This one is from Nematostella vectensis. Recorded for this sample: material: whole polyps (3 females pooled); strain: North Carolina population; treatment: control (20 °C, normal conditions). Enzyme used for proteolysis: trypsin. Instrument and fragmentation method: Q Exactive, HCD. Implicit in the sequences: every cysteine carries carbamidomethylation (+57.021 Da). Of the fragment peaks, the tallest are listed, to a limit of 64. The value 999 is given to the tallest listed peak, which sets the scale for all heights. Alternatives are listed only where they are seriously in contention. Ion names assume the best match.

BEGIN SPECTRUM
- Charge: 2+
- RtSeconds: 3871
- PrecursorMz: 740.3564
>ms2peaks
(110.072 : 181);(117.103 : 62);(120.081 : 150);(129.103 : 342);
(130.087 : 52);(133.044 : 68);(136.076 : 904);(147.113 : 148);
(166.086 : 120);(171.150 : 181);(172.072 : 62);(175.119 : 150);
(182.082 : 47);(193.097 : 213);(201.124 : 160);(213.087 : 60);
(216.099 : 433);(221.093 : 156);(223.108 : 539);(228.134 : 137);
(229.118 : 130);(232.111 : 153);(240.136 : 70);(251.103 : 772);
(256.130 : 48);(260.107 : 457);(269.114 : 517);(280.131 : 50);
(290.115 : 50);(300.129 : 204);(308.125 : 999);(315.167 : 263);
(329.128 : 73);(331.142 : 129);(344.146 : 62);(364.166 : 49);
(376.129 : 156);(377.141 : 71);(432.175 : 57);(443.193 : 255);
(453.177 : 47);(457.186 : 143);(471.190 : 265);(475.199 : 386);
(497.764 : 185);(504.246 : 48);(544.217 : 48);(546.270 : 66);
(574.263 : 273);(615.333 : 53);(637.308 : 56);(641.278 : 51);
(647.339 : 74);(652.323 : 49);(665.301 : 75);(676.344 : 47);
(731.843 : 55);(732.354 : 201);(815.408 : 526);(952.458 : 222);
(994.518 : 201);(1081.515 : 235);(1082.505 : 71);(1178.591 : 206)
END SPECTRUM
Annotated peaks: 175.119 -> y1 +R, 815.408 -> y6, 952.458 -> y7 +H, 1081.515 -> y8 +E, 172.072 -> b2 +GN, 300.129 -> b3 +Q, 665.301 -> b6 +VEH, 637.308 -> a6, 731.843 -> parent-NH3(2+), 110.072 -> immonium H
Proposed peptides:
1) GNQVEHPDEWLR (90%)
Modifications: none | Elemental formula: C64H94N20O21 | Calculated monoisotopic mass: 1478.6902 Da | Share of listed intensity explained: 14% | Backbone bonds with an ion: 6 of 11 | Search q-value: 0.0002 | Protein match: Alpha-1,4 glucan phosphorylase (NEMVEDRAFT_v1g246875, A7SR65) | Taxon: Nematostella vectensis | Neutral mass: 1478.698 Da | Residues whose order the peaks leave open: G1-N2, P7-L11